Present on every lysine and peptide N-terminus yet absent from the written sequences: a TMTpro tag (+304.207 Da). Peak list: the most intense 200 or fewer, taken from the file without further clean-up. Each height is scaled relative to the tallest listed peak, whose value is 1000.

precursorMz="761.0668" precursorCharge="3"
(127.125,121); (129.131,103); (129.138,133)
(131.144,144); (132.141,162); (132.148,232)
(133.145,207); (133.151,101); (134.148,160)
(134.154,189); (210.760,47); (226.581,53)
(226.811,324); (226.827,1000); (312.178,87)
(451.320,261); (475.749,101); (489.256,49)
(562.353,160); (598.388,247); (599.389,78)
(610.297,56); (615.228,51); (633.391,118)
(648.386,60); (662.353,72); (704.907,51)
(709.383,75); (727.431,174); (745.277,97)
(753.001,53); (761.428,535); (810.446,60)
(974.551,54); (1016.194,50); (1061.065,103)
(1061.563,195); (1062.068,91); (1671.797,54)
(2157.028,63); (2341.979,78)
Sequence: LSGM(+15.99)TGTADTEAVEFK
Match probability: 0.90
Mods: oxidation on M4 | Bonds covered: 5 of 15 | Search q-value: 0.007 | Source protein: Protein translocase subunit SecA (secA, Q6MR29) | Taxon: Bdellovibrio bacteriovorus | Neutral mass: 2280.179 Da
Explained peaks: 451.320 -> y1, 598.388 -> y2, 727.431 -> y3, 562.353 -> b3, 709.383 -> b4, 127.125 -> reporter, 129.131 -> reporter, 129.138 -> reporter, 131.144 -> reporter, 132.141 -> reporter, 132.148 -> reporter, 133.145 -> reporter, 133.151 -> reporter, 134.148 -> reporter, 134.154 -> reporter, 599.389 -> y2 iso1

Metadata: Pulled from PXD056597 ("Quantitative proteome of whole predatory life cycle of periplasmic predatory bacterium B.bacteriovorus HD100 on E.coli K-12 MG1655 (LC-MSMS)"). Origin (species): Bdellovibrio bacteriovorus HD100. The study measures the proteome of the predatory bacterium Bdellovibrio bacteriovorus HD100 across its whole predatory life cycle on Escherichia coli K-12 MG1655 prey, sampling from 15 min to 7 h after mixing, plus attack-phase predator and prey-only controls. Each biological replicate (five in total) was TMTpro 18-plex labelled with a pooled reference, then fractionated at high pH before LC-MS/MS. Sample details: strain: HD100 and K-12 MG1655; material: cell pellet; genotype: wild type; medium: Ca/HEPES buffer. Protease for the digest: trypsin. For these measurements the instrument was Orbitrap Fusion Lumos.